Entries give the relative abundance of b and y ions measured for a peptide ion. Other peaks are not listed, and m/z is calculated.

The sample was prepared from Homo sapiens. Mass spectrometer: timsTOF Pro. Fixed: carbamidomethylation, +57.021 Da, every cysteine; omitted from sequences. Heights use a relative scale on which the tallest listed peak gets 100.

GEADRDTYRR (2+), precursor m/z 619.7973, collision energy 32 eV
258.108 100 b3+
529.237 48 b5+
595.331 15 y4+
644.263 63 b6+
710.358 31 y5+
908.374 60 b8+
1064.476 60 b9+

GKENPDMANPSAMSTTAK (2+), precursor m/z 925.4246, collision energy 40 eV
315.166 23 b3+
319.198 11 y3+
420.245 25 y4+
429.209 10 b4+
507.277 53 y5+
526.262 52 b5+
638.318 11 y6+
641.289 54 b6+
772.329 40 b7+
796.387 10 y8+
843.367 12 b8+
893.440 100 y9+
957.409 65 b9+
1007.483 39 y10+
1078.520 57 y11+
1209.560 22 y12+

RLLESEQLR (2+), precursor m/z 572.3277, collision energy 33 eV
270.192 11 b2+
383.277 52 b3+
416.262 100 y3+
512.319 24 b4+
545.304 53 y4+
599.351 48 b5+
632.336 51 y5+
728.394 21 b6+
761.379 33 y6+
856.452 41 b7+
874.463 34 y7+
969.536 20 b8+
987.547 46 y8+

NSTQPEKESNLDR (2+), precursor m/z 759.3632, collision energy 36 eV
431.188 42 b4+
517.273 53 y4+
604.305 10 y5+
657.284 34 b6+
733.348 27 y6+
861.442 100 y7+
914.421 11 b8+
1087.538 57 y9+
1215.596 45 y10+
1316.644 51 y11+
1343.607 60 b12+

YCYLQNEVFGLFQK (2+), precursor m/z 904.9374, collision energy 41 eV
275.171 45 y2+
324.101 95 b2+
422.240 57 y3+
487.165 94 b3+
535.324 32 y4+
592.345 67 y5+
600.249 100 b4+
728.307 54 b5+
739.414 34 y6+
838.482 66 y7+
842.350 37 b6+
967.525 69 y8+
971.393 25 b7+
1081.568 48 y9+
1209.626 49 y10+
1274.551 19 b10+
1322.710 38 y11+
1485.774 38 y12+

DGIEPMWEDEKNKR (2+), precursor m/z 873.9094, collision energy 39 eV
286.140 88 b3+
643.276 44 b6+
674.394 54 y5+
789.421 21 y6+
829.355 100 b7+
918.464 35 y7+
1461.679 35 y11+

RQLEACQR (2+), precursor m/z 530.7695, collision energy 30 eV
285.167 12 b2+
303.178 56 y2+
398.251 10 b3+
463.208 42 y3+
527.294 100 b4+
534.245 28 y4+
598.331 51 b5+
663.288 12 y5+
758.361 70 b6+
776.372 10 y6+
886.420 20 b7+
904.431 34 y7+

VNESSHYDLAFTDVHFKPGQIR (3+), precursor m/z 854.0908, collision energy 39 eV
214.119 31 b2+
343.161 20 b3+
349.719 31 y6++
423.253 45 y7++
430.193 35 b4+
491.783 100 y8++
517.225 12 b5+
541.317 35 y9++
558.751 13 b10++
570.336 77 y5+
598.830 38 y10++
632.286 6 b11++
649.354 35 y11++
654.284 26 b6+
698.431 27 y6+
722.888 6 y12++
740.323 7 b13++
758.407 6 y13++
817.348 17 b7+
845.499 24 y7+
858.387 14 b15++
872.462 26 y15++
931.921 26 b16++
953.994 35 y16++
982.558 12 y8+
995.968 11 b17++
1022.524 42 y17++
1044.495 30 b18++
1045.458 6 b9+
1066.040 15 y18++
1109.556 45 y19++
1116.496 14 b10+
1193.577 6 b21++
1263.564 7 b11+
1479.639 13 b13+
1578.707 14 b14+